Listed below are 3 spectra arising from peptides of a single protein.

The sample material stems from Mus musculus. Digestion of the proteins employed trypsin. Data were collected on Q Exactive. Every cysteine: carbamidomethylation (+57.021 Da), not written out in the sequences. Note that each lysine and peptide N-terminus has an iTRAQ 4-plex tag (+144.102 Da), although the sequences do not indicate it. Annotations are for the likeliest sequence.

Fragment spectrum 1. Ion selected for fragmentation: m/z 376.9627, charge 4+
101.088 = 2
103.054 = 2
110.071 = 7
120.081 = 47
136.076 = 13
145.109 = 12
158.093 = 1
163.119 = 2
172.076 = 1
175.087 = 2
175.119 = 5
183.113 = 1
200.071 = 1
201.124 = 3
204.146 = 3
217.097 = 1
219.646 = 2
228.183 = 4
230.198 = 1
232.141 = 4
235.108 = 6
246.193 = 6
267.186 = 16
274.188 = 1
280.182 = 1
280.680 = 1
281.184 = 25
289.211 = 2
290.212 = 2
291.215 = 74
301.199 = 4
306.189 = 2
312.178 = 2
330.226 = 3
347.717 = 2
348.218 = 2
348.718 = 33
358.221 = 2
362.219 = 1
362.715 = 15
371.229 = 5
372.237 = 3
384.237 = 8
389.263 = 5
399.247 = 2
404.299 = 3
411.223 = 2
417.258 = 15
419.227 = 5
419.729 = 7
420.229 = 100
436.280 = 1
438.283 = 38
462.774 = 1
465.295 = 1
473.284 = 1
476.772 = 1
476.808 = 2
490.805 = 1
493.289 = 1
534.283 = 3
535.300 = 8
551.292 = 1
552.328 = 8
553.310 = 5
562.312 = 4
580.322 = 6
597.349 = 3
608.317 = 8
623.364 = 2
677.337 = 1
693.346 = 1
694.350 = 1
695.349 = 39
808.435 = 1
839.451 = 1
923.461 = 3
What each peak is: 420.229 = b5++, 291.215 = y1+, 120.081 = imm. F, 438.283 = y2+, 281.184 = b3++, 362.715 = b4++, 136.076 = imm. Y, 145.109 = whole tag, 535.300 = y3-H2O+, 608.317 = internal-GKYD, 553.310 = y3+, 232.141 = b1+, 204.146 = a1+, 534.283 = b7++, 330.226 = internal-GK, 219.646 = y2++, 411.223 = b5-H2O++, 551.292 = internal-KYD, 274.188 = y1-NH3+, 493.289 = internal-GKY, 839.451 = b5+, 476.772 = b6++
Putative peptide: SGKYDLDFK
Confidence in the match: 0.99

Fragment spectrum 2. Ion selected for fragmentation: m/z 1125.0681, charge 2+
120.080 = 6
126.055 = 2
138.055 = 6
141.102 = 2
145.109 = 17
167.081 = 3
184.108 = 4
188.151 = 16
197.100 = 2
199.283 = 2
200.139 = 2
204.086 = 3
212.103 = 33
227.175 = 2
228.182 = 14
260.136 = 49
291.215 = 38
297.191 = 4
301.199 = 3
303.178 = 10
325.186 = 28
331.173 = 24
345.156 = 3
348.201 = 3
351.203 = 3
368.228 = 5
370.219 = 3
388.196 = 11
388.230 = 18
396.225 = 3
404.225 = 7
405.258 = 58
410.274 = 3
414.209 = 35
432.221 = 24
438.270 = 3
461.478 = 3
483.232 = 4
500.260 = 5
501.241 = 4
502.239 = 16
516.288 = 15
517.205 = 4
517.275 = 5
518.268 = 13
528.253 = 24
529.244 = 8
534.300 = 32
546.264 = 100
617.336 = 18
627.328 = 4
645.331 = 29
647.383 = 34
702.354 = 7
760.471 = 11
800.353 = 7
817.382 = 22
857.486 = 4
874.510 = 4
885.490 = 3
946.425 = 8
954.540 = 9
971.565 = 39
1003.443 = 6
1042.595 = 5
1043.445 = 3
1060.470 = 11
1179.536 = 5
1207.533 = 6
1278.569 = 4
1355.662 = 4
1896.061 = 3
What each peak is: 546.264 = b4+, 405.258 = y2+, 260.136 = b1+, 971.565 = y7+, 291.215 = y1+, 414.209 = b3-H2O+, 647.383 = y4+, 212.103 = internal-PN, 534.300 = y3+, 645.331 = b5+, 325.186 = internal-PNI, 331.173 = b2+, 528.253 = b4-H2O+, 432.221 = b3+, 817.382 = b7+, 388.230 = y2-NH3+, 617.336 = a5+, 145.109 = whole tag, 516.288 = y3-H2O+, 518.268 = a4+, 760.471 = y5+, 1060.470 = b10+, 303.178 = a2+, 954.540 = y7-NH3+, 946.425 = b8+, 702.354 = b6+, 404.225 = a3+, 800.353 = b7-NH3+, 120.080 = imm. F, 1207.533 = b11+, 1003.443 = b9+, 517.275 = y3-NH3+, 1179.536 = a11+, 1042.595 = y8+, 1278.569 = b12+, 184.108 = internal-PN-CO, 627.328 = b5-H2O+, 857.486 = y6-NH3+, 874.510 = y6+, 438.270 = internal-PNIL, 396.225 = internal-APNI, 1043.445 = b10-NH3+, 227.175 = internal-IL
Putative peptide: DATNVGDEGGFAPNILENK
Confidence in the match: 0.99

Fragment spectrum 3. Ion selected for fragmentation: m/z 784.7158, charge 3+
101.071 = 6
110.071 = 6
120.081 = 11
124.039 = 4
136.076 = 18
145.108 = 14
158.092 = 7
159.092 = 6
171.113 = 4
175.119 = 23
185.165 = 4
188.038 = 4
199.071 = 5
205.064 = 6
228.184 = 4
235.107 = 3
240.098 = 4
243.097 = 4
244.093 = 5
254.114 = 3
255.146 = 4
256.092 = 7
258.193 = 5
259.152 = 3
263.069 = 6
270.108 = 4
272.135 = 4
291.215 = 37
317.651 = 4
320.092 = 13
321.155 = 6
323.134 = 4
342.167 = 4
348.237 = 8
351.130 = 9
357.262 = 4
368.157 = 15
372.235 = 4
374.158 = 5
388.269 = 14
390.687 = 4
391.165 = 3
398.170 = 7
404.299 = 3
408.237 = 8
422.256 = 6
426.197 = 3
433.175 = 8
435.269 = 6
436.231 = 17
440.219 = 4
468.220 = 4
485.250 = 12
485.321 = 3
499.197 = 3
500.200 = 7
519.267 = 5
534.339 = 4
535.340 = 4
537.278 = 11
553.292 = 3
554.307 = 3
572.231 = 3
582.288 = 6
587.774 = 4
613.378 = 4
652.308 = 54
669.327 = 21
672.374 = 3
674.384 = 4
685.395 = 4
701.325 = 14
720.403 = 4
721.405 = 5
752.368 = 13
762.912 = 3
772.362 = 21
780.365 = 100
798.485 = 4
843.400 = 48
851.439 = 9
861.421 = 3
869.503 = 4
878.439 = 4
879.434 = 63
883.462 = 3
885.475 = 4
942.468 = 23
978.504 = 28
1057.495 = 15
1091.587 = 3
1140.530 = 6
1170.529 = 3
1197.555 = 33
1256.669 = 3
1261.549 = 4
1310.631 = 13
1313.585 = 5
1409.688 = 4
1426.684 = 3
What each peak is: 780.365 = b6+, 879.434 = b7+, 652.308 = b5+, 843.400 = y7+, 1197.555 = y11-CH4SO+, 978.504 = b8+, 942.468 = y8+, 175.119 = y1+, 772.362 = y6+, 136.076 = imm. Y, 436.231 = b3+, 1057.495 = y9+, 701.325 = y5+, 145.108 = whole tag, 320.092 = internal-GM(+15.99)D, 752.368 = a6+, 1310.631 = y12-CH4SO+, 485.250 = y3+, 120.081 = imm. F, 537.278 = b4+, 851.439 = a7+, 408.237 = a3+, 433.175 = internal-IGM(+15.99)D, 158.092 = y1-NH3+, 205.064 = internal-GM(+15.99), 1140.530 = y10-CH4SO+, 101.071 = imm. Q, 263.069 = internal-M(+15.99)D, 321.155 = y2-NH3+, 519.267 = b4-H2O+, 244.093 = internal-DQ, 468.220 = y3-NH3+, 171.113 = internal-IG, 1261.549 = y11+, 861.421 = b7-H2O+, 1091.587 = b9+
Putative peptide: AGYTDQVVIGM(+15.99)DVAASEFYR
Confidence in the match: 0.99

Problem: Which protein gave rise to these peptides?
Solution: Alpha-enolase (Eno1, P17182).

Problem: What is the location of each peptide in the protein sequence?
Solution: DATNVGDEGGFAPNILENK (203-221), AGYTDQVVIGMDVAASEFYR (234-253), SGKYDLDFK (254-262).

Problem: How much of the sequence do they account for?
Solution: 11% coverage, from 48 of 434 residues.